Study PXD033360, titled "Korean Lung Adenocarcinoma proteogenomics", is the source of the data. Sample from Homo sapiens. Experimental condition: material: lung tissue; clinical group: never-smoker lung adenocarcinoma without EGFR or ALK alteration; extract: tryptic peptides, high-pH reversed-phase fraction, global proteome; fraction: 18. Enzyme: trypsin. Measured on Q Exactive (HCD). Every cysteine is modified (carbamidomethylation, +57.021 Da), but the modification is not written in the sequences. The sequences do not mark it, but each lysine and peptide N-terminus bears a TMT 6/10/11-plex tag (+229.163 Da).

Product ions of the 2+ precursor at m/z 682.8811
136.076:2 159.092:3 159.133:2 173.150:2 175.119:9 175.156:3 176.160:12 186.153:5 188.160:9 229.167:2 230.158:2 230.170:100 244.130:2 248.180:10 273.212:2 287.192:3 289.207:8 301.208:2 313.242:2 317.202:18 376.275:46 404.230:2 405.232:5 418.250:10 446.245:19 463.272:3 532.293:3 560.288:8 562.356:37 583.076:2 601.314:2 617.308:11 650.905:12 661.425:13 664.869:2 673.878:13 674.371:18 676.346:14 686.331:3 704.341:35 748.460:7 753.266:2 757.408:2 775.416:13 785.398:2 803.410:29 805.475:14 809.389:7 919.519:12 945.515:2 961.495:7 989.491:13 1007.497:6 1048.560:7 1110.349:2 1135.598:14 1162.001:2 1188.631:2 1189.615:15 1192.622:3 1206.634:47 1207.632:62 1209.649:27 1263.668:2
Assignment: SENGSVWK
Match probability: 99%
Modifications: only the fixed ones; Molecular formula: C55[13C]8H99N13[15N]2O18; Calculated monoisotopic mass: 1363.7502 Da; Mass error: -1.8 ppm; Intensity explained: 61%; Protein's organism: Homo sapiens
Labelled peaks: Imm-W (159.092) | whole tag (230.170) | GSV internal (244.130) | a1+ (289.207) | b1+ (317.202) | y1+ (376.275) | a2+ (418.250) | b2+ (446.245) | a3+ (532.293) | b3+ (560.288) | y2+ (562.356) | b4+ (617.308) | y3+ (661.425) | p-H2O++ (673.878) | p-NH3++ (674.371) | a5+ (676.346) | b5-H2O+ (686.331) | b5+ (704.341) | y4+ (748.460) | a6+ (775.416) | b6-H2O+ (785.398) | b6+ (803.410) | y5+ (805.475) | y6+ (919.519) | a7+ (961.495) | b7+ (989.491) | y7+ (1048.560)